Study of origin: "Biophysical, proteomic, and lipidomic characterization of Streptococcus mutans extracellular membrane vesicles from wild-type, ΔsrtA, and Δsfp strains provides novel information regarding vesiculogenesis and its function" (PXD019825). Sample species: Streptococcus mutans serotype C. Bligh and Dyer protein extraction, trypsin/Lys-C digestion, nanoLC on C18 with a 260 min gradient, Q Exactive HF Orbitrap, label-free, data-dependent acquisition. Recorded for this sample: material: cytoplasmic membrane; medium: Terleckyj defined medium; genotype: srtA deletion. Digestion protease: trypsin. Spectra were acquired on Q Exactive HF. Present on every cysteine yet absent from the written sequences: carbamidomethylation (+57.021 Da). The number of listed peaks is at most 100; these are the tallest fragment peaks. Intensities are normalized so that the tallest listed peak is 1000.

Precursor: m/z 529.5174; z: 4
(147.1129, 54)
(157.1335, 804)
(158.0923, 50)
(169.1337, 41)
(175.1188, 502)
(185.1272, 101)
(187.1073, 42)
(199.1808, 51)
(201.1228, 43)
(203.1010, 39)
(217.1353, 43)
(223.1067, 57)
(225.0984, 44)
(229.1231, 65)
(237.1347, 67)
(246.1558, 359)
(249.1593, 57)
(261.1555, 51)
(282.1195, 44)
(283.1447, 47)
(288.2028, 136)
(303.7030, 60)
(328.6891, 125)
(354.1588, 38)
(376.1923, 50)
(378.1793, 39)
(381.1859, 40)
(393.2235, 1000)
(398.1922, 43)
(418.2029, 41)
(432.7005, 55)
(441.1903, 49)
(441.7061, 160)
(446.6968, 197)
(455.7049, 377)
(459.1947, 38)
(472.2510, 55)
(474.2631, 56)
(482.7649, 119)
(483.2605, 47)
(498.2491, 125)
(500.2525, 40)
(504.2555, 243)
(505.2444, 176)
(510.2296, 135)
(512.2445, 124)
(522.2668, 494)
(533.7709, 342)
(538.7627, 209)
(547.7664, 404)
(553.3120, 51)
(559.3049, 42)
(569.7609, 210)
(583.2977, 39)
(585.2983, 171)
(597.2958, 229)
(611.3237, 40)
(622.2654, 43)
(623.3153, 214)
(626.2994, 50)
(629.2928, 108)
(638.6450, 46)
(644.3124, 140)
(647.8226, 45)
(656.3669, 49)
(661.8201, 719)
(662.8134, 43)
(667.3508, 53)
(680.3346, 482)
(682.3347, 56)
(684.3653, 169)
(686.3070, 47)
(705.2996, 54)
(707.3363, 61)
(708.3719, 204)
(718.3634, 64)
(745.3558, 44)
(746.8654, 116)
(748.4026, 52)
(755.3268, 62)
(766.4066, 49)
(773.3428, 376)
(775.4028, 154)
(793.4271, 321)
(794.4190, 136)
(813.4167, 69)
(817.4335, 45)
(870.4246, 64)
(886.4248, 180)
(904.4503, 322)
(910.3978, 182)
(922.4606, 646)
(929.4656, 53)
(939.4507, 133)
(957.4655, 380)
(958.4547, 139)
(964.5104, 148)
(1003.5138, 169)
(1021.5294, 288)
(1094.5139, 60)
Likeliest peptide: AIDREVEGSHVEIGTEFAR (99%)
PTMs: none; Formula: C90H143N27O32; Calculated mass: 2114.0392 Da; Error: +0.6 ppm; Protein's organism: Streptococcus mutans
Fragment assignments:
mz,ion
393.22,y3+
157.13,a2+
661.82,b12++
922.46,y8+
175.12,y1+
522.27,y4+
680.33,y6+
547.77,b10++
957.47,b9+
246.16,y2+
904.45,y8-H2O+
793.43,y7+
1021.53,y9+
504.26,y4-H2O+
597.30,b11++
623.32,y5+
538.76,b10-H2O++
505.24,y4-NH3+
585.30,b5+
1003.51,y9-H2O+
684.37,b6+
775.40,y7-H2O+
644.31,y17+++
939.45,b9-H2O+
498.25,b14+++
746.87,b14++
185.13,b2+
813.42,b7+
237.13,internal HV
870.42,b8+
718.36,b13++
707.34,y13-H2O++
1094.51,b10+
929.47,a9+
158.09,y1-NH3+
376.19,y3-NH3+
656.37,a6+
282.12,internal GSH
225.10,internal SH
381.19,internal GSHV